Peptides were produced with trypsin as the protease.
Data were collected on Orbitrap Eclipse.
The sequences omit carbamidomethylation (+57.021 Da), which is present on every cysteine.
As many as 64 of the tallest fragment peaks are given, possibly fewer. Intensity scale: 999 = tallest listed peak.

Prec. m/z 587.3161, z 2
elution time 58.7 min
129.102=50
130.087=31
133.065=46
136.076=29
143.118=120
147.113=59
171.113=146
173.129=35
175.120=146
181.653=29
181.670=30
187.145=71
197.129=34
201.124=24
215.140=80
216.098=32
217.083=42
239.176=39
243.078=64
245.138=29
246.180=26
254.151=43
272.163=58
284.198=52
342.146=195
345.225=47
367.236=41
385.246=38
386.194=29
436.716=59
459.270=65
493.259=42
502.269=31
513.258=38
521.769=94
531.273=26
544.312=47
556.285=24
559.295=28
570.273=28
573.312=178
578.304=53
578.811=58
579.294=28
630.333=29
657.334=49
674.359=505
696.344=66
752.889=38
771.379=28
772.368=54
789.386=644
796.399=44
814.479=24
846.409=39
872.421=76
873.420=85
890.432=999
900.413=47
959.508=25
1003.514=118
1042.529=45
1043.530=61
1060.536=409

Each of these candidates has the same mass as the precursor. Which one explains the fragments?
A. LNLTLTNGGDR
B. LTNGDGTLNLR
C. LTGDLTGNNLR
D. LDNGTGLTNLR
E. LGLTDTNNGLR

(E)
Matched b and y ions: 2 for A, 4 for B, 7 for C, 2 for D and 13 for E.

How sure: high
Peak labels:
y1: 175.12
y3: 345.23
y4: 459.27
y5: 573.31
y6: 674.36
y7: 789.39
y8: 890.43
y9: 1003.51
y9++: 502.27
y10: 1060.54
b2: 171.11
b3: 284.20
b4: 385.25
y5-NH3: 556.29
y6-NH3: 657.33
y7-H2O: 771.38
y7-NH3: 772.37
y7-H2O++: 386.19
y8-H2O: 872.42
y8-NH3: 873.42
y8-H2O++: 436.72
y9-H2O++: 493.26
y10-H2O: 1042.53
y10-H2O++: 521.77
b4-H2O: 367.24
a2: 143.12
precursor-H2O++: 578.30
precursor-NH3++: 578.81
int(LT-CO): 187.15
int(LT-H2O): 197.13
int(LT): 215.14
int(TN): 216.10
int(TD): 217.08
int(GLT-H2O): 254.15
int(GLT): 272.16